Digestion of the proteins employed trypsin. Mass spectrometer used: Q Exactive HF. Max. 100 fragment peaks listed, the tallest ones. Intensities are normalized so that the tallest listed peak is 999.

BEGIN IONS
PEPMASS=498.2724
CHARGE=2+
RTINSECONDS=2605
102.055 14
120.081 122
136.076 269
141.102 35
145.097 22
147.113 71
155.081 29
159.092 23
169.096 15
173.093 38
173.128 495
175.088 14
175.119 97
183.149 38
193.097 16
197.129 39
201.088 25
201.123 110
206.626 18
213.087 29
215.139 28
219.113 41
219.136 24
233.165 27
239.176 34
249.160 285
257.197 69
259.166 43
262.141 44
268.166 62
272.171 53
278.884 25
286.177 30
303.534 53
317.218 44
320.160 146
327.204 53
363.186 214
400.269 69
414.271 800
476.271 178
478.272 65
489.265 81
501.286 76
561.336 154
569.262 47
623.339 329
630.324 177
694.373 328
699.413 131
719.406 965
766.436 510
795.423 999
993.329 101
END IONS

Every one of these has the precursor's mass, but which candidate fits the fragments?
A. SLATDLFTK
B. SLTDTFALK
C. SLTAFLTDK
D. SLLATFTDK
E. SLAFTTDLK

C = SLTAFLTDK. Compare the matched b and y ions: 4 for A, 4 for B, 8 for C, 5 for D and 4 for E.

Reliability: 99%
What each peak is: {"imm. F": 120.08, "y1": 147.11, "a2": 173.13, "b2": 201.12, "y2": 262.14, "internal LTA-H2O": 268.17, "internal LTA": 286.18, "internal TAF": 320.16, "y3": 363.19, "y4": 476.27, "precursor-H2O^2": 489.27, "y5": 623.34, "y6": 694.37, "y7": 795.42}